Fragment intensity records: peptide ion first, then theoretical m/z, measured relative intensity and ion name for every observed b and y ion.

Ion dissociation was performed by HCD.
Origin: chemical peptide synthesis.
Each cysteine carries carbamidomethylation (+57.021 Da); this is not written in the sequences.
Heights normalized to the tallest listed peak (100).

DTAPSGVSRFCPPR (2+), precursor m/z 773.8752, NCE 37
175.119=22 "y1" / 217.082=17 "b2" / 272.172=2 "y2" / 288.119=2 "b3"
369.224=21 "y3" / 529.255=8 "y4" / 538.277=4 "y9²⁺" / 630.319=25 "y11²⁺"
665.838=9 "y12²⁺" / 676.324=14 "y5" / 716.362=100 "y13²⁺" / 871.427=4 "b9"
919.457=1 "y7" / 1018.495=2 "b10" / 1178.526=9 "b11" / 1259.631=5 "y11"
1372.631=1 "b13"

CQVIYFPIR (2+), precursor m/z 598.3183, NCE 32
175.119=21 "y1" / 288.203=6 "y2" / 289.096=93 "b2" / 385.256=27 "y3"
388.165=52 "b3" / 501.249=6 "b4" / 518.303=1 "y8²⁺" / 532.324=33 "y4"
695.388=94 "y5" / 808.472=100 "y6" / 811.381=2 "b6" / 907.540=90 "y7"
1035.599=3 "y8"

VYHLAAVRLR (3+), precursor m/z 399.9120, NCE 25
175.119=3 "y1" / 263.139=5 "b2" / 288.203=1 "y2" / 307.708=1 "y5²⁺"
343.227=8 "y6²⁺" / 399.769=42 "y7²⁺" / 468.299=100 "y8²⁺" / 549.830=43 "y9²⁺"
614.410=1 "y5" / 685.447=4 "y6" / 798.531=1 "y7"

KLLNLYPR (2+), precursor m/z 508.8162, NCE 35
175.119=5 "y1" / 242.186=8 "b2" / 272.172=14 "y2" / 355.270=6 "b3"
435.235=15 "y3" / 469.313=1 "b4" / 548.319=16 "y4" / 582.397=2 "b5"
662.362=45 "y5" / 745.461=2 "b6" / 775.446=100 "y6" / 888.530=55 "y7"